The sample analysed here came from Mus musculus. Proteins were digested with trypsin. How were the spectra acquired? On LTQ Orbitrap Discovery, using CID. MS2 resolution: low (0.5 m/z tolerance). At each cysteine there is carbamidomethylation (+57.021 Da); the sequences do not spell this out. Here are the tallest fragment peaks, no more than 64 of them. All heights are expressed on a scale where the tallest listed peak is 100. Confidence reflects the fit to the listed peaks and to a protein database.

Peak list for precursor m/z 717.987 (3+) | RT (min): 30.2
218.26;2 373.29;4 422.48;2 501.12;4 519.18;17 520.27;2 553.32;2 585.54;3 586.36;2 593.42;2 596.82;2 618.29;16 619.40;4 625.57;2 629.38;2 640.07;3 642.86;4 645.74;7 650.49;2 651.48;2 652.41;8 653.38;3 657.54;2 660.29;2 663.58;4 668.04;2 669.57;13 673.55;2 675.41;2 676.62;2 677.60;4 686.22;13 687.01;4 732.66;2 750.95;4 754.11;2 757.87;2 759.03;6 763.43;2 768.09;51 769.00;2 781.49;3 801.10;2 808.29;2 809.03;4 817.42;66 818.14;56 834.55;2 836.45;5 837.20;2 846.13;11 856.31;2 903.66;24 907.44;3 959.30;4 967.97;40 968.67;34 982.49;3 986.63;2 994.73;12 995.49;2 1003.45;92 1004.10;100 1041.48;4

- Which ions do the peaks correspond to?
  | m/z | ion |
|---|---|
| 519.18 | y5 |
| 618.29 | y6 |
| 781.49 | y7 |
| 750.95 | y14^2 |
| 652.41 | b6 |
| 856.31 | b8 |
| 1041.48 | b10 |
| 585.54 | b11^2 |
| 642.86 | b12^2 |
| 686.22 | b13^2 |
| 768.09 | b14^2 |
| 817.42 | b15^2 |
| 846.13 | b16^2 |
| 903.66 | b17^2 |
| 967.97 | b18^2 |
| 1003.45 | b19^2 |
| 669.57 | b19^3 |
| 501.12 | y5-H2O |
| 763.43 | y7-H2O |
| 994.73 | b19-H2O^2 |
| 520.27 | y5 13C |
| 619.40 | y6 13C |
| 653.38 | b6 13C |

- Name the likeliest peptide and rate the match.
  HQGVMVGM[+15.9949]GQKDSYVGDEAQ (prob. 95%)

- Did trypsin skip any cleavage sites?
  1 found, after K11.

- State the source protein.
  Actin, cytoplasmic 2 (Actg1, P63260), residues 40 to 59 (other genes whose proteins hold it: 6).

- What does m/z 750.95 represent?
  Identity of m/z 750.95: y14^2 - the last 14 residues (GMGQKDSYVGDEAQ), charge 2+.